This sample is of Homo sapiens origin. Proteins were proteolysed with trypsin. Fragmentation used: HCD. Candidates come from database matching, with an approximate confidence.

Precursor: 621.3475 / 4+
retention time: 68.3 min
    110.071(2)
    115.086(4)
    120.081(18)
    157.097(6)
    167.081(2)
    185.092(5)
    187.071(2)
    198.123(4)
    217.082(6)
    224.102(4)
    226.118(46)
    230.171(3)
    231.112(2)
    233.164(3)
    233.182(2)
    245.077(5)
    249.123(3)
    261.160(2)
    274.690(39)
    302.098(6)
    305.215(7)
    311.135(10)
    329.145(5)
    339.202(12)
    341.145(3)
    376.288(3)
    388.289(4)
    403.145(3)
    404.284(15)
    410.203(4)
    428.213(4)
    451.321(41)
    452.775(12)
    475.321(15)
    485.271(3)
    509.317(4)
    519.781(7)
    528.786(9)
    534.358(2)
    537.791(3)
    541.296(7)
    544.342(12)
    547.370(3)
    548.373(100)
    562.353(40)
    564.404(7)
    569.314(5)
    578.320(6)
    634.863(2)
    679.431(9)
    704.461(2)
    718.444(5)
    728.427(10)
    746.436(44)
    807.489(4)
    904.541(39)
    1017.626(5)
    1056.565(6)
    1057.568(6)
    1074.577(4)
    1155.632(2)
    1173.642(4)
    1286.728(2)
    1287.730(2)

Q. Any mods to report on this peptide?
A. Yes, this peptide carries a TMTpro tag on the N-terminus and a TMTpro tag on K19.

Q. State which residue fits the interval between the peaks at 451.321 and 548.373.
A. Difference 97.052, in line with proline (P) (residue mass 97.053).

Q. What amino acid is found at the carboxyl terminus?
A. K, lysine.

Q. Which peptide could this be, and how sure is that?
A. (tmtpro)-VASPSPSGSVLFTDEGVPK(tmtpro)
Confidence in the match: very high, 99%

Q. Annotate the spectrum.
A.
  120.081 imm. F
  157.097 int. GV
  167.081 int. SP-H2O
  185.092 int. SP
  187.071 int. EG
  217.082 int. TD
  231.112 int. FT-H2O
  233.164 int. LF-CO
  245.077 int. DE
  249.123 int. FT
  261.160 int. LF
  274.690 y2++
  302.098 int. DEG
  305.215 intact tag
  329.145 int. SPSG
  376.288 a1
  403.145 int. TDEG
  404.284 b1
  428.213 int. PSGSV
  451.321 y1
  475.321 b2
  534.358 a3
  541.296 int. PSGSVL
  544.342 b3-H2O
  548.373 y2
  562.353 b3
  704.461 y4
  718.444 a5
  728.427 b5-H2O
  746.436 b5
  1056.565 b9-H2O
  1057.568 b9-H2O M+1
  1074.577 b9
  1155.632 b10-H2O
  1173.642 b10
  1286.728 b11
  1287.730 b11 M+1

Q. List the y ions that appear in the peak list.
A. y1, y2 and y4.